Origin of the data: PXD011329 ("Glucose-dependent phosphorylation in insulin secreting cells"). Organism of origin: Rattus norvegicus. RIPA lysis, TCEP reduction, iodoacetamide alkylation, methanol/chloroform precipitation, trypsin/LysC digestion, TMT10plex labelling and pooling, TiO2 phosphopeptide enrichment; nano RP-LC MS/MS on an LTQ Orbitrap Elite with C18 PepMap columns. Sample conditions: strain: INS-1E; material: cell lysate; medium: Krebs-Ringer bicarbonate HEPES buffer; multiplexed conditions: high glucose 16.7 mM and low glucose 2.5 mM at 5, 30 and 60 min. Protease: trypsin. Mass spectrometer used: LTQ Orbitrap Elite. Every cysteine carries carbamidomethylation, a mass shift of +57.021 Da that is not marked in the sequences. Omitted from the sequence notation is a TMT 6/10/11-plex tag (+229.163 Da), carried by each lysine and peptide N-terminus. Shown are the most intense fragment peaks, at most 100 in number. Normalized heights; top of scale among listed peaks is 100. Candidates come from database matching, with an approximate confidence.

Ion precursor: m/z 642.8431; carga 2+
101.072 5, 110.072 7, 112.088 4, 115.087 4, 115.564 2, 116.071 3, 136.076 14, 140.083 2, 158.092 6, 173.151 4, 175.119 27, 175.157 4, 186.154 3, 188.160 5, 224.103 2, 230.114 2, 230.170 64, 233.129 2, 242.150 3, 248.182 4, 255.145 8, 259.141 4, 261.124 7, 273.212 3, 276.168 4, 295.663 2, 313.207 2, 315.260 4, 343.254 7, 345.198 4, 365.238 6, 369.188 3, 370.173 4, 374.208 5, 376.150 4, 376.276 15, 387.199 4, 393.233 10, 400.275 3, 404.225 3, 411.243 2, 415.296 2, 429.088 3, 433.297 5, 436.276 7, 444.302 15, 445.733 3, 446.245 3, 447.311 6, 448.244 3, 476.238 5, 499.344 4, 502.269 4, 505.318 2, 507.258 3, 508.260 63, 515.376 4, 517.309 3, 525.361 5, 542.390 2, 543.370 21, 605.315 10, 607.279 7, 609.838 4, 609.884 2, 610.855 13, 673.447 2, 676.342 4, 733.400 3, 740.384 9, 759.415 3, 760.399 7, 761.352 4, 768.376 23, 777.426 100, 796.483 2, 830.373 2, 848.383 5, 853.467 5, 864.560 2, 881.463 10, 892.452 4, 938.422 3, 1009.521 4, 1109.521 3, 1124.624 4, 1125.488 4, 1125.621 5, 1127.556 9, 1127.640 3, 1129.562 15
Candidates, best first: {"YDPYLQTR": "firm"}
Chemical formula: C56[13C]4H90N13[15N]O17; Cleavages seen: 7 of 7
Peak labels:
- 777.43: y6
- 230.17: intact tag
- 508.26: b2
- 175.12: y1
- 768.38: b4
- 136.08: immonium Y
- 393.23: b1
- 881.46: b5
- 605.32: b3
- 740.38: a4
- 760.40: y6-NH3
- 261.12: internal PY
- 158.09: y1-NH3
- 365.24: a1
- 853.47: a5
- 374.21: internal PYL
- 101.07: immonium Q
- 112.09: immonium R-NH3
- 259.14: y2-NH3
- 276.17: y2
- 892.45: y7
- 376.15: internal DPY
- 387.20: y3-NH3
- 502.27: internal PYLQ
- 1009.52: b6
- 517.31: y4
- 404.23: y3
- 242.15: internal LQ
- 759.42: y6-H2O
- 233.13: internal PY-CO
- 230.11: internal QT